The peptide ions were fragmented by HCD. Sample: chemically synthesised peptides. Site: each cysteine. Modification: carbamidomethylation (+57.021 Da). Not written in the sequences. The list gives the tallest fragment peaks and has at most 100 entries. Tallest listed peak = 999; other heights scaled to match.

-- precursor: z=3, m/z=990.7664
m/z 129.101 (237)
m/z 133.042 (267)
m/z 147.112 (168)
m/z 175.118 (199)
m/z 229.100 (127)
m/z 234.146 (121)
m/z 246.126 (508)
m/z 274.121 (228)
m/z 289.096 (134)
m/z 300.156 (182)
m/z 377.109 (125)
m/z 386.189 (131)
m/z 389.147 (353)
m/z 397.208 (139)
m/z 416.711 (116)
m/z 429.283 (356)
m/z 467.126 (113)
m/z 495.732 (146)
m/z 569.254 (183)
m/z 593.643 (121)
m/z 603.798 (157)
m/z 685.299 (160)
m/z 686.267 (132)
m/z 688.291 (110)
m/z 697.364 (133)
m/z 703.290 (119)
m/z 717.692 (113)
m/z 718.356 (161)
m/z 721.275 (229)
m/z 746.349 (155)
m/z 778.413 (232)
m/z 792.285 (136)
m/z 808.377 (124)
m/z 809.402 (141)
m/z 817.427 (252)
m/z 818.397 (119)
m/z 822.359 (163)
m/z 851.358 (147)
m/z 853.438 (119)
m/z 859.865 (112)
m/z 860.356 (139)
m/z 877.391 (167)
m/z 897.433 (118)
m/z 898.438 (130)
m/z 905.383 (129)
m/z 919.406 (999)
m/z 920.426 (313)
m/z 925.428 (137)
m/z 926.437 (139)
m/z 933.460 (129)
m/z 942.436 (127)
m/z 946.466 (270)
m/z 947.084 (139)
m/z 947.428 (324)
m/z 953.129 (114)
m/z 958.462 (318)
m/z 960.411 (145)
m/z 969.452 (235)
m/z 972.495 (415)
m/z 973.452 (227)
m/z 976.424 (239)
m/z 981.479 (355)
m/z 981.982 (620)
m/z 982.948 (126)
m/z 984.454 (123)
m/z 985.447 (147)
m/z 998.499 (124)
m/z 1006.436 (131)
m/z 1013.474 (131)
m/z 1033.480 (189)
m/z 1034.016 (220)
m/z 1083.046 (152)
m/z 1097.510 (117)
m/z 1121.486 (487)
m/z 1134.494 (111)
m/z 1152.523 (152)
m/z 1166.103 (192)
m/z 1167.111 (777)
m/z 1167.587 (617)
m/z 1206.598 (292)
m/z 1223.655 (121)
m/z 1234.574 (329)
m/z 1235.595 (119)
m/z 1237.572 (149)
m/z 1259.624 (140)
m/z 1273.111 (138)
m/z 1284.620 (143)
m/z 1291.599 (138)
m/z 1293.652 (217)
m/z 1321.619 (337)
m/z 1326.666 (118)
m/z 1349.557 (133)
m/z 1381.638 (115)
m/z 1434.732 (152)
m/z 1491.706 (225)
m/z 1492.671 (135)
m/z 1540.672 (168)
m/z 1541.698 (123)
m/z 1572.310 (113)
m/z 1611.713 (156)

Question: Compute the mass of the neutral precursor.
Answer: Computed: 2969.277 Da. Method: (m/z − 1.00728) × 3.

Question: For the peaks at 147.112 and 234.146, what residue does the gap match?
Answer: The gap comes to 87.034. The residue that fits is serine (S), residue mass 87.032.

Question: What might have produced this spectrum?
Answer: MPCKCDIAGSACQGLSLMAPHCQYSK
Confidence: confident, 99%
Other contenders: none

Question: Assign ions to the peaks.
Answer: 129.101 y1-H2O, 133.042 Imm-C(cam), 147.112 y1, 229.100 b2, 234.146 y2, 300.156 int DIA, 386.189 int PCK, 389.147 int CDI, 397.208 y3, 495.732 y8++, 685.299 y5, 746.349 y13++, 792.285 b6, 822.359 y6, 859.865 b16-H2O++, 860.356 b16-NH3++, 905.383 b7, 919.406 y7, 947.084 y25+++, 969.452 y17++, 976.424 b8, 1033.480 y19++, 1121.486 y9, 1134.494 b21-H2O++, 1234.574 y10, 1291.599 y23++, 1321.619 y11, 1491.706 y13